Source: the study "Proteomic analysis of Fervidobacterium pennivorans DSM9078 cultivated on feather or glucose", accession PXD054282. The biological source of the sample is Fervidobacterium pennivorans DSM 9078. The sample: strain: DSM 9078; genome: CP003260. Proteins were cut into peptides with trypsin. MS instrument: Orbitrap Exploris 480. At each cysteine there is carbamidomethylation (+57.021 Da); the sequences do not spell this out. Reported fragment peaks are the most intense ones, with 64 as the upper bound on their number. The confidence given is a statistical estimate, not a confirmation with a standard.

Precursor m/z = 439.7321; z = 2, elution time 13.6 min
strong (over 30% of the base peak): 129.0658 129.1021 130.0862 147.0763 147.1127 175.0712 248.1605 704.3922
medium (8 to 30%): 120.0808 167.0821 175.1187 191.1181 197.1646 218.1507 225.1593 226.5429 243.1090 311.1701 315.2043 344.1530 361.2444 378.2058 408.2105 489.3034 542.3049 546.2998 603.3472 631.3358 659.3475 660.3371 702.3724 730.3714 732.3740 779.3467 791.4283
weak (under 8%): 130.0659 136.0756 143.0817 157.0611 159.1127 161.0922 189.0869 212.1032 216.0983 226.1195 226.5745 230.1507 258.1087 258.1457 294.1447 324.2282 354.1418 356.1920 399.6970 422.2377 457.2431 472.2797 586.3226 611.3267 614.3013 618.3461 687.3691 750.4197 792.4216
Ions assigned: 147.1127 y1+ +K, 248.1605 y2+ +T, 361.2444 y3+ +I, 489.3034 y4+ +Q, 603.3472 y5+ +N, 704.3922 y6+ +T, 791.4283 y7+ +S, 175.0712 b2+ +SS, 129.1021 y1-H2O+, 130.0862 y1-NH3+, 230.1507 y2-H2O+, 472.2797 y4-NH3+, 586.3226 y5-NH3+, 687.3691 y6-NH3+, 157.0611 b2-H2O+, 258.1087 b3-H2O+, 147.0763 a2+, 161.0922 int. ST-CO, 189.0869 int. ST, 216.0983 int. TN, 243.1090 int. NQ, 356.1920 int. NQI, 457.2431 int. TNQI
Assignment: SSTNQITK
Confidence: firm, 99%
Mods: none
Calculated monoisotopic mass: 877.4505 Da
Bonds covered: 7 of 7
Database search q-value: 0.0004
Protein match: Uncharacterized protein (Ferpe_1032, H9UC97)
Location: 126-133
Organism: Fervidobacterium pennivorans
Precursor neutral mass: 877.450 Da